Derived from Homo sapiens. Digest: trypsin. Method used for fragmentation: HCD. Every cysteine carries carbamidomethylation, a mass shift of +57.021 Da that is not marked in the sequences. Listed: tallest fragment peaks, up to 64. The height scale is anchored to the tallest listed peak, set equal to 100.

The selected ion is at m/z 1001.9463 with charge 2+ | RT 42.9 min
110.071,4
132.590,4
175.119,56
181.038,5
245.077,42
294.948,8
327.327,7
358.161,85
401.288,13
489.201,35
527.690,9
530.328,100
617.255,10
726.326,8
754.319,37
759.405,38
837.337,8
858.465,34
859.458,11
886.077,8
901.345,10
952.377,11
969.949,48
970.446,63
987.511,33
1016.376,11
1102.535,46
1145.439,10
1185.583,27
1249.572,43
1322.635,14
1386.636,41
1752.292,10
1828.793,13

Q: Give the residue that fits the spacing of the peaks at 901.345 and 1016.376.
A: Difference 115.031, in line with aspartate (D) (residue mass 115.027).

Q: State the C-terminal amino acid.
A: R, arginine.

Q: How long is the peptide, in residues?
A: Residue count: 16.

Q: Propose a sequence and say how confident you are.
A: DELMQHM[+15.9949]DEVNDELIR
Conf.: confident, 99%

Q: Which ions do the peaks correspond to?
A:
175.12,y1
401.29,y3
530.33,y4
759.41,y6
858.47,y7
987.51,y8
1102.54,y9
1249.57,y10
1386.64,y11
245.08,b2
358.16,b3
489.20,b4
617.26,b5
754.32,b6
901.35,b7
1016.38,b8
1145.44,b9
1828.79,b15
1322.64,y11-CH4SO
952.38,b8-CH4SO
726.33,a6
969.95,precursor-CH4SO²⁺
110.07,imm. H
970.45,precursor-CH4SO²⁺ isotope

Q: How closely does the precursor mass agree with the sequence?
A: Calculated m/z: 1001.9459; error: +0.4 ppm.

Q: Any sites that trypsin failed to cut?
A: No, none.

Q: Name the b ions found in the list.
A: b2, b3, b4, b5, b6, b7, b8, b9 and b15.